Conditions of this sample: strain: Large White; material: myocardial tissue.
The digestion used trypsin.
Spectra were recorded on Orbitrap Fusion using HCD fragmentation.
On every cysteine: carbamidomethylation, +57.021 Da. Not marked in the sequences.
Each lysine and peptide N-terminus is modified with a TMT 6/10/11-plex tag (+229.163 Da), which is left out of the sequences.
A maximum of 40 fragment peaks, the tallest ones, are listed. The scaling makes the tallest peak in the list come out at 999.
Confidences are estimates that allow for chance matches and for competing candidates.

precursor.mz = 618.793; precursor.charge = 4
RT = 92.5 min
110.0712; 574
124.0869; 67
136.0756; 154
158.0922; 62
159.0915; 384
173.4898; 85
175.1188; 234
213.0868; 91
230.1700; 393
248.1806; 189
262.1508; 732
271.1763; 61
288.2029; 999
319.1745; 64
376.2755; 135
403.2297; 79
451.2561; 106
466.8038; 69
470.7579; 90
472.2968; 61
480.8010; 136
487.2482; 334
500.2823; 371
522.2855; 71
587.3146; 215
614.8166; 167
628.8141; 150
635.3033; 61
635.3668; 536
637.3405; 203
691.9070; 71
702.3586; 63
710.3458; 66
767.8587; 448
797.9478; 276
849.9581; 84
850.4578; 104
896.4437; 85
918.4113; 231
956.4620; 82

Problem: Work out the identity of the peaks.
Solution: y1 = 175.1188 | y2 = 288.2029 | y3 = 403.2297 | y4 = 500.2823 | y5 = 637.3405 | y5++ = 319.1745 | b4 = 702.3586 | b6++ = 487.2482 | b8++ = 628.8141 | b9++ = 710.3458 | b10++ = 767.8587 | b12++ = 918.4113 | y1-NH3 = 158.0922 | y2-NH3 = 271.1763 | b6-NH3 = 956.4620 | internal DP = 213.0868 | imm. H = 110.0712 | imm. Y = 136.0756 | imm. W = 159.0915 | intact tag = 230.1700

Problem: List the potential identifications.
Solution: SQQERDPWYDWDHPDLR
Confidence in the match: 99%
Also possible: none

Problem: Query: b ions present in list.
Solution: b4, b6, b8, b9, b10 and b12.

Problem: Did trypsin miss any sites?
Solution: n = 1; after R5.

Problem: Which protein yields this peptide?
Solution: NADH dehydrogenase [ubiquinone] 1 beta subcomplex subunit 8, mitochondrial (NDUFB8, F1RWL7), residues 82 to 98; it is shared, with other genes numbering 2.

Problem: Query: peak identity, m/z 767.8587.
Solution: The peak at m/z 767.8587 belongs to b10++, i.e. the first 10 residues (SQQERDPWYD), charge 2+.